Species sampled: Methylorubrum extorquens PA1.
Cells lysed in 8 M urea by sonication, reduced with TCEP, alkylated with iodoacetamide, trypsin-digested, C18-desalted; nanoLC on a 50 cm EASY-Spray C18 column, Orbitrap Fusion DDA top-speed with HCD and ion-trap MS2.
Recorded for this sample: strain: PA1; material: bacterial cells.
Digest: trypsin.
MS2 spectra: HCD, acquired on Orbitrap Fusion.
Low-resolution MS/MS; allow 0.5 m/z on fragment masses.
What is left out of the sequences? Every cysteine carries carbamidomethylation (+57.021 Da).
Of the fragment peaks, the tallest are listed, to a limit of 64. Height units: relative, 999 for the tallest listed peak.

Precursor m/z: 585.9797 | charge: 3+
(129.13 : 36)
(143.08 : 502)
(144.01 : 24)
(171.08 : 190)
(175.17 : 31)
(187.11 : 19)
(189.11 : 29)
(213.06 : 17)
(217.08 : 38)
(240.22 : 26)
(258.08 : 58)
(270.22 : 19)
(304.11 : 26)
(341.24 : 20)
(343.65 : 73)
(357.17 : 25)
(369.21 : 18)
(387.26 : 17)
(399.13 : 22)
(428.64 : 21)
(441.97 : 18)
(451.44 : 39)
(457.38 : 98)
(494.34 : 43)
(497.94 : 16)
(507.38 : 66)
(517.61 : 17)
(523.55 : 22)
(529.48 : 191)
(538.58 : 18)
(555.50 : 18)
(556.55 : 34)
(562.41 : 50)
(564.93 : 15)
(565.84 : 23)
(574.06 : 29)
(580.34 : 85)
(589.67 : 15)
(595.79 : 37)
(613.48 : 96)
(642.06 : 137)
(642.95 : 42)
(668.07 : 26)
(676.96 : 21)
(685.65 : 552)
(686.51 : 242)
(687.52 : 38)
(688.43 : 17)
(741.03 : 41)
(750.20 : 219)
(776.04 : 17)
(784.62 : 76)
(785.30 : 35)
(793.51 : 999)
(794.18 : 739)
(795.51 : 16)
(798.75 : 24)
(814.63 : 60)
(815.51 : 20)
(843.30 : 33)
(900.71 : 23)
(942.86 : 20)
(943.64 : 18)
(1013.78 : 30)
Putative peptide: AVSESGPDAKKPTALER (prob. 99%)
Chemical formula: C74H126N22O27
Calculated mass: 1754.9163 Da
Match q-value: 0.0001
Neutral mass: 1754.917 Da
Residues whose order the peaks leave open: P7-D8, K10-E16
Peak identities:
(129.13 : 36) [?]
(143.08 : 502) [a2]
(144.01 : 24) [?]
(171.08 : 190) [b2]
(175.17 : 31) [y1]
(187.11 : 19) [?]
(189.11 : 29) [?]
(213.06 : 17) [?]
(217.08 : 38) [?]
(240.22 : 26) [b3-H2O]
(258.08 : 58) [?]
(270.22 : 19) [?]
(304.11 : 26) [?]
(341.24 : 20) [?]
(343.65 : 73) [?]
(357.17 : 25) [?]
(369.21 : 18) [?]
(387.26 : 17) [?]
(399.13 : 22) [?]
(428.64 : 21) [?]
(441.97 : 18) [?]
(451.44 : 39) [?]
(457.38 : 98) [y13(3+) or b5-NH3]
(494.34 : 43) [?]
(497.94 : 16) [?]
(507.38 : 66) [y9(2+)]
(517.61 : 17) [?]
(523.55 : 22) [?]
(529.48 : 191) [y15(3+)]
(538.58 : 18) [?]
(555.50 : 18) [?]
(556.55 : 34) [?]
(562.41 : 50) [?]
(564.93 : 15) [?]
(565.84 : 23) [?]
(574.06 : 29) [?]
(580.34 : 85) [precursor-H2O(3+)]
(589.67 : 15) [?]
(595.79 : 37) [?]
(613.48 : 96) [y11(2+)]
(642.06 : 137) [y12(2+)]
(642.95 : 42) [?]
(668.07 : 26) [?]
(676.96 : 21) [?]
(685.65 : 552) [y13(2+)]
(686.51 : 242) [?]
(687.52 : 38) [?]
(688.43 : 17) [?]
(741.03 : 41) [?]
(750.20 : 219) [y14(2+)]
(776.04 : 17) [?]
(784.62 : 76) [?]
(785.30 : 35) [?]
(793.51 : 999) [y15(2+)]
(794.18 : 739) [?]
(795.51 : 16) [?]
(798.75 : 24) [?]
(814.63 : 60) [?]
(815.51 : 20) [?]
(843.30 : 33) [y16(2+)]
(900.71 : 23) [?]
(942.86 : 20) [y8]
(943.64 : 18) [?]
(1013.78 : 30) [y9]